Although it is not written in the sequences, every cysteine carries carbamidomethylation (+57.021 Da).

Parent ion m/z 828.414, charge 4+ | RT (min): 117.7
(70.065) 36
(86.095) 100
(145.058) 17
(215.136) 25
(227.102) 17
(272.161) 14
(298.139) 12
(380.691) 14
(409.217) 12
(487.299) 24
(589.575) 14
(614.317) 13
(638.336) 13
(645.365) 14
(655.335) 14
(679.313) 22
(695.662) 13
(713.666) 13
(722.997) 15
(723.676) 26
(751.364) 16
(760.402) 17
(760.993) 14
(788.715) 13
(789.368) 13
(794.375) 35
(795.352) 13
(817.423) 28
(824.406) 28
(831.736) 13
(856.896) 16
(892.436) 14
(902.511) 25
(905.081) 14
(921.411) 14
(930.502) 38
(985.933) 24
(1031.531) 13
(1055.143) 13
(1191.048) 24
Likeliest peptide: IRDFLDGLPEALEEYHDMITSNEILQAR with a sodium ion in place of a proton (+21.982 Da); the site is not settled
ID confidence: 0.40
Lower-ranked matches: other (0.60)
Measured neutral mass: 3309.627 Da
Annotation:
(70.065) 36 = Imm-P
(86.095) 100 = Imm-L/I
(145.058) 17 = ?
(215.136) 25 = int IT
(227.102) 17 = int PE
(272.161) 14 = ?
(298.139) 12 = int PEA
(380.691) 14 = ?
(409.217) 12 = b7++
(487.299) 24 = y4
(589.575) 14 = ?
(614.317) 13 = b11++
(638.336) 13 = y11++
(645.365) 14 = b5
(655.335) 14 = ?
(679.313) 22 = b17+++
(695.662) 13 = ?
(713.666) 13 = ?
(722.997) 15 = b18+++
(723.676) 26 = ?
(751.364) 16 = ?
(760.402) 17 = b6
(760.993) 14 = ?
(788.715) 13 = ?
(789.368) 13 = ?
(794.375) 35 = b20+++
(795.352) 13 = ?
(817.423) 28 = b7
(824.406) 28 = ?
(831.736) 13 = ?
(856.896) 16 = y14++
(892.436) 14 = ?
(902.511) 25 = ?
(905.081) 14 = ?
(921.411) 14 = y15++
(930.502) 38 = b8
(985.933) 24 = y16++
(1031.531) 13 = y9
(1055.143) 13 = ?
(1191.048) 24 = b20++

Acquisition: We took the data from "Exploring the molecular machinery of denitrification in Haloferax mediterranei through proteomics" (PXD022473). This one is from Haloferax mediterranei ATCC 33500. Conditions of this sample: strain: R-4 (ATCC 33500); material: membrane fraction (detergent micelles); genotype: wild type; treatment: anaerobic with 50 mM nitrate (denitrifying); time: 6 days anaerobic incubation; medium: 20% salt water with 0.5% yeast extract; extract: Triton X-100 solubilised membrane proteins; method: reversed-phase peptide LC, positive ESI QTOF, Auto MS/MS. The peptides result from digestion with trypsin. Fragmentation = CID.